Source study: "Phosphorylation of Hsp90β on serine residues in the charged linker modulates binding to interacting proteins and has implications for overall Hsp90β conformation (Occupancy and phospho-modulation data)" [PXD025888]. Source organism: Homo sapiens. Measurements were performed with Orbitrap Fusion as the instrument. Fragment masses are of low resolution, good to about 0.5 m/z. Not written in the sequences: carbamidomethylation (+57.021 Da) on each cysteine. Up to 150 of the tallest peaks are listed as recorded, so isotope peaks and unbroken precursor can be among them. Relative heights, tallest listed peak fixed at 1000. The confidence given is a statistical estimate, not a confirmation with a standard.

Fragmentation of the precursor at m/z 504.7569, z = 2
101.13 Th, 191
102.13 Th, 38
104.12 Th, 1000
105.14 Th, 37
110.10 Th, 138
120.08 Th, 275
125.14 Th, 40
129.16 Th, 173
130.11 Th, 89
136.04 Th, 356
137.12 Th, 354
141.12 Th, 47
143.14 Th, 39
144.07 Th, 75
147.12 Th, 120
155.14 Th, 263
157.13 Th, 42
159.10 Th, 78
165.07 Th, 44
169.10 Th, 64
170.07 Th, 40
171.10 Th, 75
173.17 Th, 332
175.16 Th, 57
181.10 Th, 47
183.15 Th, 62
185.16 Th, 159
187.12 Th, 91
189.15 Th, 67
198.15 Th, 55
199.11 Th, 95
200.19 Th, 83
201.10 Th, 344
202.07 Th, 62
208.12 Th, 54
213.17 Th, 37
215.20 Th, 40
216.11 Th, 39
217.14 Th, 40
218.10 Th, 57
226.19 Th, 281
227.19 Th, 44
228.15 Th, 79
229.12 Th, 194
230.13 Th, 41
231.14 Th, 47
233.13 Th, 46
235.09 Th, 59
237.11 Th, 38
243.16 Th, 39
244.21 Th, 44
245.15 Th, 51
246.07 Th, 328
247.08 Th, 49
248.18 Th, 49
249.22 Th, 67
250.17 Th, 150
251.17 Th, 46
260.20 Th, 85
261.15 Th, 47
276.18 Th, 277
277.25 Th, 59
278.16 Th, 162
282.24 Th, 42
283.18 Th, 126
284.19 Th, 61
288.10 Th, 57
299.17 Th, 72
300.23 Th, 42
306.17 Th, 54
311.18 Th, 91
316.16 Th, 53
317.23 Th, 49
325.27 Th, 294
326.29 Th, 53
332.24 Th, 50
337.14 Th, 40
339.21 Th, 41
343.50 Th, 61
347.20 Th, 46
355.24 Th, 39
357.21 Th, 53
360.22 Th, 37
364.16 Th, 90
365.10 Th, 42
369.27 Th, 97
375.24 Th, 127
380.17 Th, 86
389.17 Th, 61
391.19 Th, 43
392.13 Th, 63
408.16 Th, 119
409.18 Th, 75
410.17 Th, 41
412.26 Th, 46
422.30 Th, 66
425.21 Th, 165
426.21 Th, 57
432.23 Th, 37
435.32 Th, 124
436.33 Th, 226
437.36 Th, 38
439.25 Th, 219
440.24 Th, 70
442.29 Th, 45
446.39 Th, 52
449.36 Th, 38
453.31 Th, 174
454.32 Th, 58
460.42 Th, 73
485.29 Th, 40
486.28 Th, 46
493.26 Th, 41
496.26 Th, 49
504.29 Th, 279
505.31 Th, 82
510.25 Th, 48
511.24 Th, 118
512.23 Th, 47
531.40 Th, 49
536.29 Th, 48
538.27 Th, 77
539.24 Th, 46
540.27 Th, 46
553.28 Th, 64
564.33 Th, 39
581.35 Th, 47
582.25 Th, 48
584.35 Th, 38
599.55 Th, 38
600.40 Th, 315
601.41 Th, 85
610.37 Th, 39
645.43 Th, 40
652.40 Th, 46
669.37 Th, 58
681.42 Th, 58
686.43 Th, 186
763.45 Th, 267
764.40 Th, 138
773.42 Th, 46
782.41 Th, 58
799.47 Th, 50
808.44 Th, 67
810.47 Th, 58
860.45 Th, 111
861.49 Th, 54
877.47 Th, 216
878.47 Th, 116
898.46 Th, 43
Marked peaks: 155.14 is y1, 226.19 is y2, 325.27 is y3, 453.31 is y4, 600.40 is y5, 763.45 is y6, 877.47 is y7, 439.25 is y7 2+, 246.07 is b2, 436.33 is y4-NH3, 860.45 is y7-NH3, 228.15 is b2-H2O, 229.12 is b2-NH3, 391.19 is b3-H2O, 392.13 is b3-NH3, 538.27 is b4-H2O, 218.10 is a2, 120.08 is immonium F, 136.04 is immonium Y, 437.36 is y4-NH3 isotope, 454.32 is y4 isotope, 601.41 is y5 isotope, 764.40 is y6 isotope, 861.49 is y7-NH3 isotope, 878.47 is y7 isotope
Interpretation: MNYFQVAK[+8.0142] [very high]
Modifications: a heavy SILAC label on K8 | Molecular formula: C40[13C]6H69N9[15N]2O12S | Monoisotopic mass: 1007.4990 Da | Share of listed intensity explained: 30% | Backbone bonds with an ion: 7 of 7 | Organism: Homo sapiens | Precursor neutral mass: 1007.499 Da